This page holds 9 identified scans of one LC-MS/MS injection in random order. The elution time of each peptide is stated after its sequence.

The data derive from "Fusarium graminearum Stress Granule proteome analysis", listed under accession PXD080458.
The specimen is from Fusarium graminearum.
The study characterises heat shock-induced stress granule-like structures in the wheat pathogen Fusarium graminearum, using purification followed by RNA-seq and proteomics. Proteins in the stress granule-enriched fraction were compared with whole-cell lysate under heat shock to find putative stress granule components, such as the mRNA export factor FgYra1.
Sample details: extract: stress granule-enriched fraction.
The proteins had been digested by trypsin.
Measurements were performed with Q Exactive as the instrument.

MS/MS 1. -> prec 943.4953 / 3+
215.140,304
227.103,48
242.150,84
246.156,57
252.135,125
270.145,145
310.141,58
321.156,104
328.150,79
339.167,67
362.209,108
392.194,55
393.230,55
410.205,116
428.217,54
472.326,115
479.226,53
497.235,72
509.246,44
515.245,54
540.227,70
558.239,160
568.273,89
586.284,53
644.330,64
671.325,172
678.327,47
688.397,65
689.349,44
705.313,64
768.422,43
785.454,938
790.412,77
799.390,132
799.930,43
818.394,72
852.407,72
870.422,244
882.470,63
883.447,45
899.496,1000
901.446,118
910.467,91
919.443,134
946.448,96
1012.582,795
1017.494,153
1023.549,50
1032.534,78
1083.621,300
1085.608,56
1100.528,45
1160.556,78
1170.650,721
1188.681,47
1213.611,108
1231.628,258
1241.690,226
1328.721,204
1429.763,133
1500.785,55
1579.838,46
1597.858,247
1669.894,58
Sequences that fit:
1) TIFPETTEIQAPATSASAINPSELLAR | 0.99
Labelled peaks: [(899.496, "y8"), (785.454, "y7"), (1012.582, "y9"), (1170.650, "y11"), (215.140, "b2"), (1083.621, "y10"), (1231.628, "b11"), (1597.858, "y16"), (1241.690, "y12"), (1328.721, "y13"), (671.325, "internal PETTEI"), (558.239, "internal PETTE"), (270.145, "internal PAT"), (919.443, "b8"), (1429.763, "y14"), (252.135, "internal PAT-18"), (472.326, "y4"), (362.209, "b3"), (1213.611, "b11-18"), (242.150, "internal IQ"), (328.150, "internal PET"), (1032.534, "b9"), (688.397, "y6"), (882.470, "y8-17"), (310.141, "internal PET-18"), (246.156, "y2"), (393.230, "y7^2"), (428.217, "internal PATSA"), (515.245, "internal PATSAS"), (227.103, "internal PE"), (1579.838, "y16-18"), (689.349, "b6"), (768.422, "y7-17")]
Retention time: 60.2 min

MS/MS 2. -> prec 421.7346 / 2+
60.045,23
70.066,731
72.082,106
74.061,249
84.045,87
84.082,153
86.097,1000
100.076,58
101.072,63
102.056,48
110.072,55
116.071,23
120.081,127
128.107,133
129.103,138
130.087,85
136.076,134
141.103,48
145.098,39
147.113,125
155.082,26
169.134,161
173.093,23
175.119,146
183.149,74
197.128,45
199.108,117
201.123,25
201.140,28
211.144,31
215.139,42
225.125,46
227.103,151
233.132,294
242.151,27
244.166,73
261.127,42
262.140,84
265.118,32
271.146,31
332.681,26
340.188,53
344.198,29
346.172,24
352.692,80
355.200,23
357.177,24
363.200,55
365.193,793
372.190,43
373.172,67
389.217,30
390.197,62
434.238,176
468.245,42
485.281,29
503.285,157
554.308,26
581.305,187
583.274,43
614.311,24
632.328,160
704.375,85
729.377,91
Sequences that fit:
1) LPELQDK | 0.99
Labelled peaks: [(86.097, "imm(L/I)"), (365.193, "y6^2"), (70.066, "imm(P)"), (632.328, "y5"), (503.285, "y4"), (84.082, "imm(K-17)"), (227.103, "internal PE"), (129.103, "y1-18"), (147.113, "y1"), (199.108, "internal PE-28"), (729.377, "y6"), (84.045, "imm(E-18)"), (130.087, "y1-17"), (262.140, "y2"), (183.149, "a2"), (373.172, "y3-17"), (101.072, "imm(Q)"), (390.197, "y3"), (340.188, "b3"), (102.056, "imm(E)"), (372.190, "y3-18"), (583.274, "internal PELQD"), (468.245, "internal PELQ"), (211.144, "b2"), (242.151, "internal LQ"), (357.177, "internal LQD"), (614.311, "y5-18")]
Retention time: 26.0 min

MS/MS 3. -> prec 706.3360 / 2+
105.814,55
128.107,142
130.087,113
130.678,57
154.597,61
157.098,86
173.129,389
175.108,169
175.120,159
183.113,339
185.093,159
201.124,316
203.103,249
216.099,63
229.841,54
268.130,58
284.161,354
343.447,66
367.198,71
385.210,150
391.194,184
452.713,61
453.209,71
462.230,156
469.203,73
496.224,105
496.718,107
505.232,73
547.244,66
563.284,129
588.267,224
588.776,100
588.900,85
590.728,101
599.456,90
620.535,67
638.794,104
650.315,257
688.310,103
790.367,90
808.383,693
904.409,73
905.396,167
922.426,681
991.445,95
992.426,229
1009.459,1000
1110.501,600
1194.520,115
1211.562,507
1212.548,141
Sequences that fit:
1) VTTTSNTGSTASER | 0.99
Labelled peaks: [(1009.459, "y10"), (808.383, "y8"), (922.426, "y9"), (1110.501, "y11"), (1211.562, "y12"), (173.129, "a2"), (284.161, "b3-18"), (183.113, "b2-18"), (201.124, "b2"), (650.315, "y6"), (203.103, "internal TT"), (992.426, "y10-17"), (391.194, "y3"), (175.108, "internal TT-28"), (905.396, "y9-17"), (185.093, "internal TT-18"), (175.120, "y1"), (462.230, "y4"), (385.210, "b4-18"), (563.284, "y5"), (1194.520, "y12-17"), (496.718, "y10-17^2"), (496.224, "y10-18^2"), (688.310, "b7-17"), (991.445, "y10-18"), (790.367, "y8-18"), (904.409, "y9-18"), (505.232, "y10^2"), (453.209, "y9-17^2"), (547.244, "y11-17^2"), (216.099, "internal NT"), (452.713, "y9-18^2")]
Retention time: 10.5 min

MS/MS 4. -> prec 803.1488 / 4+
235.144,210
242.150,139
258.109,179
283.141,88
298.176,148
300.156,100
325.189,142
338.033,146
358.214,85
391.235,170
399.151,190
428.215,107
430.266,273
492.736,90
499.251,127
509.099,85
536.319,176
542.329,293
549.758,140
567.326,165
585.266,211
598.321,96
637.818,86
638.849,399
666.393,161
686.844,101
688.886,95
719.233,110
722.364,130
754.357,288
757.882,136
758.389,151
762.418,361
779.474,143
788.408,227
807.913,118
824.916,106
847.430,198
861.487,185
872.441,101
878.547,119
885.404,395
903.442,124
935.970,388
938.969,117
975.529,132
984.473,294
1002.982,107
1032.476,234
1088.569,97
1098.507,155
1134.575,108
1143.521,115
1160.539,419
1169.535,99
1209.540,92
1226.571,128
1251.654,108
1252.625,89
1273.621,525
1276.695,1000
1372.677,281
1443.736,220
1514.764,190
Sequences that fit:
1) AM[Oxidation]VVHEAMVNAGIGAEVAAVIQEDHDTFLR | 0.95
Labelled peaks: [(1273.621, "y10"), (1160.539, "y9"), (885.404, "b8"), (935.970, "y17^2"), (984.473, "b9"), (754.357, "b7"), (1372.677, "y11"), (1032.476, "y8"), (788.408, "y6"), (1443.736, "y12"), (585.266, "b11^2"), (1514.764, "y13"), (258.109, "internal QE"), (536.319, "y4"), (1098.507, "b10"), (758.389, "y13^2 M+1"), (549.758, "b10^2"), (242.150, "internal IQ"), (757.882, "y13^2"), (722.364, "y12^2"), (1226.571, "b12"), (903.442, "y7"), (1143.521, "y9-17"), (686.844, "y11^2"), (300.156, "internal AEV"), (1169.535, "b11"), (1209.540, "b12-17"), (492.736, "b9^2")]
Retention time: 63.0 min

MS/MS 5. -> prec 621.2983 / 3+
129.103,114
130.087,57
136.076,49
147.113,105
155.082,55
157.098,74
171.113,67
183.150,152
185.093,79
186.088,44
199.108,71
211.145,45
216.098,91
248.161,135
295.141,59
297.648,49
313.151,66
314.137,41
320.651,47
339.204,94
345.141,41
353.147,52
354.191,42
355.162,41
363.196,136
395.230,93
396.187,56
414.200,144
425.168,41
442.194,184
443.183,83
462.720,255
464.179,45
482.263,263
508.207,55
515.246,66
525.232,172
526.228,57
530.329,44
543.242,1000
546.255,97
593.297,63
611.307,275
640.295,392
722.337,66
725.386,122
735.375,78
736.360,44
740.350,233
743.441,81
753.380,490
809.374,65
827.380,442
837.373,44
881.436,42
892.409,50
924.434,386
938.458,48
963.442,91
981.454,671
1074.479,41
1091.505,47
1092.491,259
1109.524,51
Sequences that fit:
1) TPSQEPIQGPSEESFTK | 0.98
Labelled peaks: [(543.242, "b5"), (981.454, "y9"), (753.380, "b7"), (827.380, "y7"), (640.295, "b6"), (924.434, "y8"), (611.307, "y5"), (482.263, "y4"), (1092.491, "y10-17"), (462.720, "y8^2"), (740.350, "y6"), (442.194, "internal PSQE"), (525.232, "b5-18"), (183.150, "internal PI-28"), (414.200, "b4"), (248.161, "y2"), (725.386, "a7"), (129.103, "y1-18"), (147.113, "y1"), (546.255, "y10-18^2"), (339.204, "internal PIQ"), (395.230, "y3"), (216.098, "internal SQ"), (963.442, "y9-18"), (185.093, "internal PS"), (735.375, "b7-18"), (157.098, "internal PS-28"), (199.108, "b2"), (171.113, "a2"), (313.151, "internal PSQ"), (722.337, "y6-18"), (515.246, "a5"), (809.374, "y7-18"), (593.297, "y5-18"), (295.141, "internal PSQ-18"), (130.087, "y1-17"), (396.187, "b4-18"), (155.082, "internal GP"), (1109.524, "y10"), (938.458, "b9"), (1091.505, "y10-18"), (211.145, "internal PI"), (736.360, "b7-17"), (186.088, "internal QG"), (881.436, "b8"), (355.162, "internal QEP"), (314.137, "internal PSE"), (345.141, "internal SQE")]
Retention time: 32.2 min

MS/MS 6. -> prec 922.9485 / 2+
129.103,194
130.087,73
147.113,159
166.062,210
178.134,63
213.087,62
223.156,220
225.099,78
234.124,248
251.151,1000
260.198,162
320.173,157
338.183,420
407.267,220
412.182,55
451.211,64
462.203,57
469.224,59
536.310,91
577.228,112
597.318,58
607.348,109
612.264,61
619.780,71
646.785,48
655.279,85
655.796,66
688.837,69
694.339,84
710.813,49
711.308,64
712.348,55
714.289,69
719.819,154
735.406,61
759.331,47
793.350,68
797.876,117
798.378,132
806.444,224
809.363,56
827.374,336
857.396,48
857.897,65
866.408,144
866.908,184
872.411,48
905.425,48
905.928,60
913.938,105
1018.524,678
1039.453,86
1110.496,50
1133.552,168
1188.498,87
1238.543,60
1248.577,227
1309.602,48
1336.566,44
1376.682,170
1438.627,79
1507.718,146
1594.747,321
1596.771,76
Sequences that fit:
1) LHSMKDDPDAQAEFLK | 0.99
Labelled peaks: [(251.151, "b2"), (1018.524, "y9"), (338.183, "b3"), (827.374, "b7"), (1594.747, "y14"), (1248.577, "y11"), (806.444, "y7"), (223.156, "a2"), (407.267, "y3"), (129.103, "y1-18"), (866.908, "y15^2 M+1"), (1376.682, "y12"), (1133.552, "y10"), (260.198, "y2"), (147.113, "y1"), (320.173, "b3-18"), (719.819, "b13^2"), (1507.718, "y13"), (866.408, "y15^2"), (798.378, "y14^2 M+1"), (797.876, "y14^2"), (607.348, "y5"), (913.938, "prec-18^2"), (536.310, "y4"), (1039.453, "b9"), (694.339, "b6-18"), (1438.627, "b13"), (225.099, "internal HS"), (130.087, "y1-17"), (619.780, "b11^2"), (688.837, "y12^2"), (793.350, "b14^2"), (857.897, "y15-17^2"), (451.211, "b4-18"), (711.308, "b13-17^2"), (213.087, "internal DP"), (612.264, "internal PDAQAE"), (735.406, "y6"), (1238.543, "b11"), (469.224, "b4"), (597.318, "b5"), (462.203, "internal SMKD"), (809.363, "b7-18"), (412.182, "internal PDAQ"), (712.348, "b6"), (1110.496, "b10"), (710.813, "b13-18^2"), (857.396, "y15-18^2"), (646.785, "b12-17^2")]
Retention time: 31.0 min

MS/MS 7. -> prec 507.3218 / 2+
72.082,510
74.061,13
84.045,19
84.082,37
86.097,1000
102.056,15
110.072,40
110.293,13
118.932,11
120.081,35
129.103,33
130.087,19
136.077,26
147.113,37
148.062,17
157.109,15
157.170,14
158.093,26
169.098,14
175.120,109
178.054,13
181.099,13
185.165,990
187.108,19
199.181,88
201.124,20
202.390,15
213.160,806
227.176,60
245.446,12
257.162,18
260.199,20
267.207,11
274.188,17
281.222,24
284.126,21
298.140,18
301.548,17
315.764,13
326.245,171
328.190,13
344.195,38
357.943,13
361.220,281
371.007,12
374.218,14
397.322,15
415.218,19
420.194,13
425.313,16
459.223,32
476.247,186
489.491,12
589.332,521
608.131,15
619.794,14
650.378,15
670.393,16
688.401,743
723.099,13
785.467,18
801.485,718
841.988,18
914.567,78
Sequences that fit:
1) VLIVLDSVR | 0.99
Labelled peaks: [(86.097, "imm(L/I)"), (185.165, "a2"), (213.160, "b2"), (688.401, "y6"), (801.485, "y7"), (589.332, "y5"), (72.082, "imm(V)"), (361.220, "y3"), (476.247, "y4"), (326.245, "b3"), (175.120, "y1"), (199.181, "internal LI-28"), (914.567, "y8"), (227.176, "internal LI"), (344.195, "y3-17"), (459.223, "y4-17"), (158.093, "y1-17"), (415.218, "internal VLDS"), (187.108, "internal SV"), (257.162, "y2-17"), (274.188, "y2"), (425.313, "b4"), (670.393, "y6-18"), (157.109, "y1-18"), (169.098, "internal SV-18"), (328.190, "internal VLD")]
Retention time: 47.4 min

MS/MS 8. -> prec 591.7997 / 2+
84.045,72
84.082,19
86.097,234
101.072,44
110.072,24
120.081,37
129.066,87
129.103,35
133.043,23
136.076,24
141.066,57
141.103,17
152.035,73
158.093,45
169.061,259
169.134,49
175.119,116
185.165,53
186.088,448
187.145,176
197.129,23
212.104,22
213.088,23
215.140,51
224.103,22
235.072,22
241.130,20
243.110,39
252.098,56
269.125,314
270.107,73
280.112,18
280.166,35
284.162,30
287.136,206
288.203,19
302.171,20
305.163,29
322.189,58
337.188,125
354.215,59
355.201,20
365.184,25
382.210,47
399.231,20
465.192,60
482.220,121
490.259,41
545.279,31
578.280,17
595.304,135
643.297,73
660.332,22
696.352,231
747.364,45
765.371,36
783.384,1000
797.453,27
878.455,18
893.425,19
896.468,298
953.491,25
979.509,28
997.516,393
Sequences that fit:
1) GQTISTLC[Carbamidomethyl]FR | 0.99
Labelled peaks: [(783.384, "y6"), (186.088, "b2"), (997.516, "y8"), (269.125, "b3-18"), (896.468, "y7"), (169.061, "b2-17"), (86.097, "imm(L/I)"), (696.352, "y5"), (287.136, "b3"), (187.145, "internal TI-28"), (595.304, "y4"), (482.220, "y3"), (175.119, "y1"), (270.107, "b3-17"), (84.045, "imm(Q-17)"), (465.192, "y3-17"), (322.189, "y2"), (215.140, "internal TI"), (382.210, "b4-18"), (158.093, "a2"), (101.072, "imm(Q)"), (490.259, "y8-18^2"), (120.081, "imm(F)"), (765.371, "y6-18"), (284.162, "internal TIS-18"), (305.163, "y2-17"), (979.509, "y8-18"), (133.043, "imm(C(cam))"), (197.129, "internal TI-18"), (302.171, "internal TIS"), (878.455, "y7-18"), (578.280, "y4-17")]
Retention time: 38.9 min

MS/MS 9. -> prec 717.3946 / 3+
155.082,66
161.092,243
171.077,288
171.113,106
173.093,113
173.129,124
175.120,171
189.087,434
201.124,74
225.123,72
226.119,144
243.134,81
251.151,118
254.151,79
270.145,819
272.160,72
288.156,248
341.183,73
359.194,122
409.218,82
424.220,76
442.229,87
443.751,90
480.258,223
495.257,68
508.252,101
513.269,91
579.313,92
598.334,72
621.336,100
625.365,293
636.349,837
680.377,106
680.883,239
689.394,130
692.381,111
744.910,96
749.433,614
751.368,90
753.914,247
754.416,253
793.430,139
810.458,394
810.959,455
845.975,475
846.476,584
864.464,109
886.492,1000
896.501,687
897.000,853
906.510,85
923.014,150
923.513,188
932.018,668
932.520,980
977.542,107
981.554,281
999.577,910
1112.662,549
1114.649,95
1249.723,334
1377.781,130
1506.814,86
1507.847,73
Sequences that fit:
1) STVATALEQHLLHLGVAAYR | 0.99
Labelled peaks: [(886.492, "y8"), (932.520, "y17^2 M+1"), (999.577, "y9"), (897.000, "y16^2 M+1"), (636.349, "y6"), (270.145, "b3-18"), (896.501, "y16^2"), (932.018, "y17^2"), (749.433, "y7"), (846.476, "y15^2 M+1"), (1112.662, "y10"), (845.975, "y15^2"), (810.959, "y14^2 M+1"), (189.087, "b2"), (810.458, "y14^2"), (1249.723, "y11"), (625.365, "y11^2"), (171.077, "b2-18"), (981.554, "y18^2"), (754.416, "y13^2 M+1"), (288.156, "b3"), (753.914, "y13^2"), (161.092, "a2"), (680.883, "y12-17^2"), (480.258, "y4"), (923.513, "y17-17^2"), (175.120, "y1"), (923.014, "y17-18^2"), (1377.781, "y12"), (689.394, "y12^2"), (173.129, "internal TV-28"), (359.194, "b4"), (251.151, "internal HL"), (173.093, "internal AT"), (692.381, "b13-18^2"), (171.113, "internal VA"), (508.252, "internal LEQH"), (744.910, "y13-18^2"), (513.269, "b6-18"), (443.751, "y8^2"), (442.229, "b5-18"), (1506.814, "y13"), (409.218, "y3"), (243.134, "internal LE"), (254.151, "internal TVA-18"), (201.124, "internal TV"), (341.183, "b4-18"), (272.160, "internal TVA"), (225.123, "internal LE-18"), (155.082, "internal AT-18")]
Retention time: 56.6 min